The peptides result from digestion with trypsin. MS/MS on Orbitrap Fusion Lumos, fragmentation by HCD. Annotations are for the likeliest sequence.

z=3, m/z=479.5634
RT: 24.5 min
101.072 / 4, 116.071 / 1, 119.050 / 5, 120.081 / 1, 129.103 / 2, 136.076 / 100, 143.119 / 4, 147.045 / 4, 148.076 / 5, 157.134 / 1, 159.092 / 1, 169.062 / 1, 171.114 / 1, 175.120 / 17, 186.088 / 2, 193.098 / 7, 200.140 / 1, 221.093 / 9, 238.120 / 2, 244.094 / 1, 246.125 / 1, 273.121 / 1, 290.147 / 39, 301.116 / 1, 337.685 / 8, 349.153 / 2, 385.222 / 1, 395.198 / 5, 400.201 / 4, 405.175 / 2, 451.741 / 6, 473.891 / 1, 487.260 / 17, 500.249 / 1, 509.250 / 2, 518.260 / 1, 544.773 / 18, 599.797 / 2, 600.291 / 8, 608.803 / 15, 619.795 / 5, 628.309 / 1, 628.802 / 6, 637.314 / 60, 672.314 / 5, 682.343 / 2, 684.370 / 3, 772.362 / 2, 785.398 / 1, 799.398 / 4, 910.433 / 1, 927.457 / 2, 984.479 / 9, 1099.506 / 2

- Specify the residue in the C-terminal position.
  Arginine (R)

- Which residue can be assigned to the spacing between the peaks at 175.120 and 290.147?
  It works out to 115.027, which fits aspartate (D) (residue mass 115.027).

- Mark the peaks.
  y1 +R: 175.120
y2 +D: 290.147
y3 +D: 405.175
y4 +I: 518.260
y5(2+) +R: 337.685
y6(2+) +D: 395.198
y7(2+) +L: 451.741
y8(2+) +A: 487.260
y9(2+) +D: 544.773
y10(2+) +Q: 608.803
y11(2+) +G: 637.314
b2 +YG: 221.093
b3 +Q: 349.153
y2-NH3: 273.121
y4-H2O: 500.249
y6-NH3: 772.362
y10-H2O(2+): 599.797
y10-NH3(2+): 600.291
y11-H2O(2+): 628.309
y11-NH3(2+): 628.802
a2: 193.098
prec-NH3(3+): 473.891
int GQ: 186.088
int QD: 244.094
int GQD: 301.116
int LDR: 385.222
imm(Q): 101.072
imm(Y): 136.076

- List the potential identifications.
  YGQDALDRIDDR 0.99

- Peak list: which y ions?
  y1, y2, y3, y4, y5, y6, y7, y8, y9, y10 and y11.